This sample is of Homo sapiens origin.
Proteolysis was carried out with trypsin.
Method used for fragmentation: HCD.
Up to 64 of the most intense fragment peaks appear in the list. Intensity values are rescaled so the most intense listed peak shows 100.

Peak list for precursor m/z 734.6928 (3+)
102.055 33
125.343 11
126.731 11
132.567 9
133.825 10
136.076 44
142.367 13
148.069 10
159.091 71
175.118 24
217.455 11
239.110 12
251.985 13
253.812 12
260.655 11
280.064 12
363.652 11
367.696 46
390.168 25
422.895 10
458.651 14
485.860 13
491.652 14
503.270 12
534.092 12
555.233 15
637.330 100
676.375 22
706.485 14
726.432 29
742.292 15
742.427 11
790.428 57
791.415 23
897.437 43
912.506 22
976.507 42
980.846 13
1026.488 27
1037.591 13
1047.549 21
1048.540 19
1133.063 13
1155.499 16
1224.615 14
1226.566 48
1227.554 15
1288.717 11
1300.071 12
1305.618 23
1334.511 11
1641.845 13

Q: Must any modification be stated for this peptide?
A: Yes, it has oxidation on M15.

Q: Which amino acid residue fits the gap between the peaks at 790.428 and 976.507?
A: Spacing 186.079 -> tryptophan (W), residue mass 186.079.

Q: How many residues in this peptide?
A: It has 18 residues.

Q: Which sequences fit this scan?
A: HTLVADPYEEAWNQM(+15.99)LLR (confidence 99%)

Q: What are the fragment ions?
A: y1 (175.118); y5 (676.375); y6 (790.428); y7 (976.507); y8 (1047.549); y10 (1305.618); b2 (239.110); b6 (637.330); b7^2+ (367.696); b8 (897.437); b9 (1026.488); b11 (1226.566); y7-CH4SO (912.506); internal PYE (390.168); Imm-E (102.055); Imm-Y (136.076); Imm-W (159.091)

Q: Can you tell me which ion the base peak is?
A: The m/z 637.330 peak is b6, meaning the first 6 residues (HTLVAD), charge 1+.

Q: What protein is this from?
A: Sodium/hydrogen exchanger 1 (SLC9A1, P19634), residues 652 to 669.

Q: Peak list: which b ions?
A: b2, b6, b7, b8, b9 and b11.